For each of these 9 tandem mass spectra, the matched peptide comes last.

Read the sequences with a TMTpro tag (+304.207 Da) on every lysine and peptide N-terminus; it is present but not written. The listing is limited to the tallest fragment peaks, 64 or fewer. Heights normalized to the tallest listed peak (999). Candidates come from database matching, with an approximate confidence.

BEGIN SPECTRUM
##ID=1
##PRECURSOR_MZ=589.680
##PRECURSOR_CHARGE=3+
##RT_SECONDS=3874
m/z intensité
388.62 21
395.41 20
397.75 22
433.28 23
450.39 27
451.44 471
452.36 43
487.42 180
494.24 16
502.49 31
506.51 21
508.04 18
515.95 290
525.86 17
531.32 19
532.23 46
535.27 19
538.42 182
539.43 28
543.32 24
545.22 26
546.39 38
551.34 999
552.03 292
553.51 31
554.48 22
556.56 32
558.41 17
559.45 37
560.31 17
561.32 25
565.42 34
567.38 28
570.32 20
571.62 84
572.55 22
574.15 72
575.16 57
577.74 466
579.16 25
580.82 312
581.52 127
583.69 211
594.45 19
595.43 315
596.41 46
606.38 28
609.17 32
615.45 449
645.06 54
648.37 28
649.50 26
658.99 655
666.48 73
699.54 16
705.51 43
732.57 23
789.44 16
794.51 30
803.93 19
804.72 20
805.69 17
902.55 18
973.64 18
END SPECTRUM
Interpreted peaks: 451.44 -> y1 +K, 538.42 -> y2 +S, 595.43 -> y3 +G, 666.48 -> y4 +A, 794.51 -> y6 +GA, 732.57 -> b5, 973.64 -> b8 +GLA, 487.42 -> b8++, 515.95 -> b9++ +G, 551.34 -> b10++ +A, 615.45 -> b12++ +AG, 658.99 -> b13++ +S, 577.74 -> b11-H2O++, 583.69 -> prec-H2O+++, 452.36 -> y1 iso1, 539.43 -> y2 iso1, 596.41 -> y3 iso1
Best candidate: ADVAAGLAGAAGSK, high
Backbone bonds with an ion: 7 of 13 | Taxon: Drosophila melanogaster

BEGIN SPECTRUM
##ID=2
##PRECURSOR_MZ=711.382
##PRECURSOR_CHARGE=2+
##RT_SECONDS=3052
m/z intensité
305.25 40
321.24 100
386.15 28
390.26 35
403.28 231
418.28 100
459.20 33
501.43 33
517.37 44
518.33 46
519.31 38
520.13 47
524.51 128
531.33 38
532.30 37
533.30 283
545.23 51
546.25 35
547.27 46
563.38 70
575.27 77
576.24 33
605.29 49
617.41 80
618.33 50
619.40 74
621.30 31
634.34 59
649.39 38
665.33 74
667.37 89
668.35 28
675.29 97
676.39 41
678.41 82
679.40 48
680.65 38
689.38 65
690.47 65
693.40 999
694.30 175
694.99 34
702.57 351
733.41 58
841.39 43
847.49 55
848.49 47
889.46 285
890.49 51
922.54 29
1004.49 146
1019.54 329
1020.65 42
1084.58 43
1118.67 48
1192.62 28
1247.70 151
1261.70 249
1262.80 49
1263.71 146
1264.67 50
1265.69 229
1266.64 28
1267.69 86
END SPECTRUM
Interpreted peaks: 403.28 -> y3 +VER, 518.33 -> y4 +D, 575.27 -> y5 +G, 689.38 -> y6 +N, 889.46 -> y8 +TV, 1004.49 -> y9 +D, 418.28 -> b1 +I, 533.30 -> b2 +D, 634.34 -> b3 +T, 733.41 -> b4 +V, 847.49 -> b5 +N, 1019.54 -> b7 +GD, 1118.67 -> b8 +V, 1247.70 -> b9 +E, 390.26 -> a1, 702.57 -> prec-H2O++, 576.24 -> y5 iso1, 890.49 -> y8 iso1, 1020.65 -> b7 iso1
Best candidate: IDTVNGDVER, high
Backbone bonds with an ion: 9 of 9 | Taxon: Drosophila melanogaster

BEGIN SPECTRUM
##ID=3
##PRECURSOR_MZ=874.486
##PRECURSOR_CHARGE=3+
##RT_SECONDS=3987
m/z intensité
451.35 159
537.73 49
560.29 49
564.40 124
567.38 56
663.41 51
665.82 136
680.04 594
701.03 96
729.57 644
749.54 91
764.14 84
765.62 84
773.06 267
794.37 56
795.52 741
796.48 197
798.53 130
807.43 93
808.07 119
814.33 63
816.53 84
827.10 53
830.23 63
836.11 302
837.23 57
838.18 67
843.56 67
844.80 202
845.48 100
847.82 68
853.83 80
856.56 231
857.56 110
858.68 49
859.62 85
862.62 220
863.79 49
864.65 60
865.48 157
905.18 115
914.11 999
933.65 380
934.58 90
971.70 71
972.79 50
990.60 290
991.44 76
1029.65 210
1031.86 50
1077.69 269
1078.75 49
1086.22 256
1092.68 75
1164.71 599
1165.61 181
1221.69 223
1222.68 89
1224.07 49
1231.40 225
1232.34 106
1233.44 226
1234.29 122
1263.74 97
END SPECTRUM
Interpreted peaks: 451.35 -> y1 +K, 564.40 -> y2 +I, 749.54 -> y4 +GQ, 933.65 -> y6 +PS, 990.60 -> y7 +G, 1077.69 -> y8 +S, 1164.71 -> y9 +S, 1263.74 -> y10 +V, 701.03 -> y11++ +H, 765.62 -> y12++ +E, 865.48 -> y14++ +TV, 914.11 -> y15++ +P, 971.70 -> y16++ +D, 567.38 -> b2 +YV, 795.52 -> b4 +LD, 1092.68 -> b7 +PTV, 1221.69 -> b8 +E, 680.04 -> b9++ +H, 729.57 -> b10++ +V, 773.06 -> b11++ +S, 816.53 -> b12++ +S, 1029.65 -> b17++, 1086.22 -> b18++ +I, 856.56 -> y14-H2O++, 905.18 -> y15-H2O++, 764.14 -> b11-H2O++, 807.43 -> b12-H2O++, 836.11 -> b13-H2O++, 796.48 -> b4 iso1, 934.58 -> y6 iso1, 991.44 -> y7 iso1, 1078.75 -> y8 iso1, 1165.61 -> y9 iso1, 1222.68 -> b8 iso1
Best candidate: YVLDPTVEHVSSGPSGQIK, high
Backbone bonds with an ion: 14 of 18

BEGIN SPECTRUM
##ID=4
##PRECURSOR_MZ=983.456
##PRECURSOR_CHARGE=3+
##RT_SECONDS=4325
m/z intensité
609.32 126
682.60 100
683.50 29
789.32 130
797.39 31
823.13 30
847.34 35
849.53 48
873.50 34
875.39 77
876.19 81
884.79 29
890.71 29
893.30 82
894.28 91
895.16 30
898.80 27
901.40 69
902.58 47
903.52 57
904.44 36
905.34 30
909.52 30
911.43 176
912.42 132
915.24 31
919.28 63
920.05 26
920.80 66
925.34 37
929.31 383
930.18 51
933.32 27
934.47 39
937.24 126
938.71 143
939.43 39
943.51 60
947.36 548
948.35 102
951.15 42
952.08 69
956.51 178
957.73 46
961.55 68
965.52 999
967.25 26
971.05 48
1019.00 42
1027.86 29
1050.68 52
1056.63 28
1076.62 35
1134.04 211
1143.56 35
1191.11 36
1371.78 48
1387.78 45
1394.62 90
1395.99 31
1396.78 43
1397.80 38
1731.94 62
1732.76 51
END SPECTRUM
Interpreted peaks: 682.60 -> y6, 1371.78 -> y12, 1731.94 -> y16, 1050.68 -> y19++ +RPD, 849.53 -> b5, 609.32 -> b8++ +RPD, 789.32 -> b12++, 961.55 -> b15++ +NDD, 1019.00 -> b16++ +D, 1076.62 -> b17++ +D, 1134.04 -> b18++ +D, 1387.78 -> b23++, 683.50 -> y6 iso1, 1732.76 -> y16 iso1
Best candidate: QEATDRPDGGMDNDDDDDIPLLAR, fairly high
Backbone bonds with an ion: 8 of 23 | Taxon: Drosophila melanogaster

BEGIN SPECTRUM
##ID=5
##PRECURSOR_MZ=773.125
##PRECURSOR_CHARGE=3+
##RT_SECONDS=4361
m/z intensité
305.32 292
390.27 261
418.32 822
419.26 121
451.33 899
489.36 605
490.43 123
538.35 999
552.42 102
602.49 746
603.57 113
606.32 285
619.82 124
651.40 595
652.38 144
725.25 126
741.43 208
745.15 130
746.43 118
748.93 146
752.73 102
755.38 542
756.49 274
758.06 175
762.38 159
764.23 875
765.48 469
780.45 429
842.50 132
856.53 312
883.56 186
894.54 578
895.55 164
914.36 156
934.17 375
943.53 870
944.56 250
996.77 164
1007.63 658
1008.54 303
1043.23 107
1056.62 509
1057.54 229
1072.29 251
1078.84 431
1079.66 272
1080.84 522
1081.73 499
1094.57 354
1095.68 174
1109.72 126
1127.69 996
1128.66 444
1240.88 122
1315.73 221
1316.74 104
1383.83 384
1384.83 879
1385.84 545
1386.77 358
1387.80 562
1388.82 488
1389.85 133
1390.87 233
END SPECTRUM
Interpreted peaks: 451.33 -> y1 +K, 883.56 -> y2 +K, 996.77 -> y3 +L, 1109.72 -> y4 +I, 552.42 -> y9+++, 856.53 -> y10++ +G, 914.36 -> y11++ +D, 606.32 -> b3 +ADD, 764.23 -> b5 +GT, 934.17 -> b12++, 746.43 -> b5-H2O
Best candidate: ADDGTPFAEILKK, fairly high
Backbone bonds with an ion: 8 of 12

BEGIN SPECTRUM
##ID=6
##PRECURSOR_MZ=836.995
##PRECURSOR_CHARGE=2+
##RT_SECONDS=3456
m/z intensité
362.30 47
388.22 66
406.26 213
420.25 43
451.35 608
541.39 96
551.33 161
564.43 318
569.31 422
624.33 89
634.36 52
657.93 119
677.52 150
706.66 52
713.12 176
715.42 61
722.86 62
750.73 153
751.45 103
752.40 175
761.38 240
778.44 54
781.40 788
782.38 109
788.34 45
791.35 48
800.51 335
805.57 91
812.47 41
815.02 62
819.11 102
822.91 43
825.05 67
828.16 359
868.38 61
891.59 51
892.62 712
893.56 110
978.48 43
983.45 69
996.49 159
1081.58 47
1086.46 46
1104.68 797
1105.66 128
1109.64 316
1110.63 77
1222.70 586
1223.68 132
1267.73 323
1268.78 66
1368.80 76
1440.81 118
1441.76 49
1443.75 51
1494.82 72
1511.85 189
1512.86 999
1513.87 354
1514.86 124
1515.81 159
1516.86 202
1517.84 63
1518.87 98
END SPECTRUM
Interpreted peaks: 451.35 -> y1 +K, 564.43 -> y2 +I, 677.52 -> y3 +I, 805.57 -> y4 +Q, 892.62 -> y5 +S, 1104.68 -> y7 +PD, 1267.73 -> y8 +Y, 634.36 -> y8++, 406.26 -> b1 +T, 569.31 -> b2 +Y, 781.40 -> b4 +PD, 868.38 -> b5 +S, 996.49 -> b6 +Q, 1109.64 -> b7 +I, 1222.70 -> b8 +I, 551.33 -> b2-H2O, 978.48 -> b6-H2O, 541.39 -> a2, 1081.58 -> a7, 828.16 -> prec-H2O++, 782.38 -> b4 iso1, 893.56 -> y5 iso1, 1105.66 -> y7 iso1, 1110.63 -> b7 iso1, 1223.68 -> b8 iso1, 1268.78 -> y8 iso1
Best candidate: TYPDSQIIK, high
Backbone bonds with an ion: 7 of 8 | Taxon: Drosophila melanogaster

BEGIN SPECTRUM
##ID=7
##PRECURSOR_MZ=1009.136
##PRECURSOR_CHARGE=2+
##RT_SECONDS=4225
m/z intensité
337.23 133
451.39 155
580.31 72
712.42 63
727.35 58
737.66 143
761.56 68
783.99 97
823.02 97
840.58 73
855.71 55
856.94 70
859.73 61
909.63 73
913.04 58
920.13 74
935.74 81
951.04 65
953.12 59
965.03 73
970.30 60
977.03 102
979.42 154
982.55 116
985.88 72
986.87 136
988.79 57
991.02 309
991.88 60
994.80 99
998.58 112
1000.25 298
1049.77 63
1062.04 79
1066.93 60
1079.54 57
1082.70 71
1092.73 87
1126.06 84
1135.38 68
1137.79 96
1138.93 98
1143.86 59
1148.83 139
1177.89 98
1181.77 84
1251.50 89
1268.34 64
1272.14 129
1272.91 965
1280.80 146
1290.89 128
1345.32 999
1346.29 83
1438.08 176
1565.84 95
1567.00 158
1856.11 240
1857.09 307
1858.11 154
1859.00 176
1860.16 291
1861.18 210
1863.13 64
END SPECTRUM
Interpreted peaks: 451.39 -> y1 +K, 580.31 -> y2 +E, 727.35 -> y3 +F, 840.58 -> y4 +L, 1082.70 -> y6 +NQ, 1181.77 -> y7 +V, 1280.80 -> y8 +V, 737.66 -> b1 +K, 935.74 -> b3 +VV, 1049.77 -> b4 +N, 1177.89 -> b5 +Q, 1290.89 -> b6 +L, 1438.08 -> b7 +F, 1567.00 -> b8 +E, 783.99 -> b8++, 1272.91 -> b6-H2O, 1000.25 -> prec-H2O++
Best candidate: KVVNQLFEK, high
Backbone bonds with an ion: 8 of 8 | Taxon: Drosophila melanogaster

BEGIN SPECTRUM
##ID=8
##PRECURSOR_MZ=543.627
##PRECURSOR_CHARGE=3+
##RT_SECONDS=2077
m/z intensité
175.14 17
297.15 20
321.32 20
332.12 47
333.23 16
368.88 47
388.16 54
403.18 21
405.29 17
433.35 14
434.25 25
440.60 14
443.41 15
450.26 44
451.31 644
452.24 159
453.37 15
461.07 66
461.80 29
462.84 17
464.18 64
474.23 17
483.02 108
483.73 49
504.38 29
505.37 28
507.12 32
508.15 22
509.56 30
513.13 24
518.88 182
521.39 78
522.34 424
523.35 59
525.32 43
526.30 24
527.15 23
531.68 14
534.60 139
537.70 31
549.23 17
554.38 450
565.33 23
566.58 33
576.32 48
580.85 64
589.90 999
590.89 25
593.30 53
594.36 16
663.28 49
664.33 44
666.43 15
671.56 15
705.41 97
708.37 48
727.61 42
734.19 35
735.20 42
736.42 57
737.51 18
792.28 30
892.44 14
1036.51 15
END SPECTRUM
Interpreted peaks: 451.31 -> y1 +K, 522.34 -> y2 +A, 593.30 -> y3 +A, 297.15 -> y3++, 708.37 -> y4 +D, 705.41 -> b4, 1036.51 -> b7 +SED, 518.88 -> b7++, 554.38 -> b8++ +A, 589.90 -> b9++ +A, 504.38 -> y2-H2O, 452.24 -> y1 iso1, 523.35 -> y2 iso1, 594.36 -> y3 iso1
Best candidate: EAAESEDAAK, high
Backbone bonds with an ion: 5 of 9 | Taxon: Drosophila melanogaster

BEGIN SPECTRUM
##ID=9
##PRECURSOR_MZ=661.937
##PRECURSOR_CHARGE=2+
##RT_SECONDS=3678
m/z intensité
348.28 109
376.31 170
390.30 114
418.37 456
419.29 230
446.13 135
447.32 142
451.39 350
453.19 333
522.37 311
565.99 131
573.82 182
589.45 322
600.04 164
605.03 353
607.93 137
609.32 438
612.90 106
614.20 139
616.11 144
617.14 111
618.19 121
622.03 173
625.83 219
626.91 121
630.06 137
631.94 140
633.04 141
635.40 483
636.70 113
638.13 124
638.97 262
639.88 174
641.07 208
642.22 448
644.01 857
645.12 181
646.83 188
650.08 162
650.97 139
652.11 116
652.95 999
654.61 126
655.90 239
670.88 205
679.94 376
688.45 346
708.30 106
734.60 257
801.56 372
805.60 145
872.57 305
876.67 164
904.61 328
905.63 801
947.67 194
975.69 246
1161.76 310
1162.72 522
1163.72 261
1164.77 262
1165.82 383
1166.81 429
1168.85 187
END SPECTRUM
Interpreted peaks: 451.39 -> y1 +K, 522.37 -> y2 +A, 635.40 -> y3 +L, 876.67 -> y5 +LQ, 947.67 -> y6 +A, 376.31 -> b1 +A, 447.32 -> b2 +A, 688.45 -> b4 +LQ, 801.56 -> b5 +L, 872.57 -> b6 +A, 348.28 -> a1, 652.95 -> prec-H2O++
Best candidate: AALQLAK, fairly high
Backbone bonds with an ion: 5 of 6

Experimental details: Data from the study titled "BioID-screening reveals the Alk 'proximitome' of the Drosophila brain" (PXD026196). Biological source: Drosophila melanogaster. The study maps proteins in proximity to the receptor tyrosine kinase Alk in the Drosophila larval brain by in vivo proximity labelling with BirA*, TurboID and miniTurbo fused to endogenous Alk via CRISPR/Cas9 knock-in. Biotinylated proteins were enriched on streptavidin and quantified by multiplexed TMTpro LC-MS/MS against control brains. Recorded for this sample: material: larval brain; extract: streptavidin pull-down of biotinylated proteins. Enzyme: trypsin. Peptides were fragmented with CID and the spectra were recorded on Orbitrap Fusion Lumos. Fragment m/z values are accurate only to about 0.5.